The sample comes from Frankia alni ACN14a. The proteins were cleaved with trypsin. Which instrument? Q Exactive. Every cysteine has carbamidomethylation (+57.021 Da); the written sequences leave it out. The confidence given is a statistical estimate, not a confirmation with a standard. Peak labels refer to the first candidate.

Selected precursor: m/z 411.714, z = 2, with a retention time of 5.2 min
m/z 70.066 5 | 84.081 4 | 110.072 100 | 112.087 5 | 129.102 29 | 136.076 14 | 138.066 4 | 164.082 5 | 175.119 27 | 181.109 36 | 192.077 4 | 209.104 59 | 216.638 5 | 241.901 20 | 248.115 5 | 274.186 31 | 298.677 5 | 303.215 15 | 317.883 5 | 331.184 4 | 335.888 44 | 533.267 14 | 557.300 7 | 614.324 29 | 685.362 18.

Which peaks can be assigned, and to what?
70.066 (immonium P), 110.072 (immonium H), 112.087 (immonium R-NH3), 175.119 (y1), 181.109 (a2), 209.104 (b2), 248.115 (b3-H2O), 274.186 (y2), 557.300 (y5), 614.324 (y6), 685.362 (y7)

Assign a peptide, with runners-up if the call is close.
#1 HAGPGEVR (99%)

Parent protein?
Amidase (FRAAL6013, Q0RD36), residues 403 to 410; it is shared, with other genes numbering 1.

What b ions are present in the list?
b2.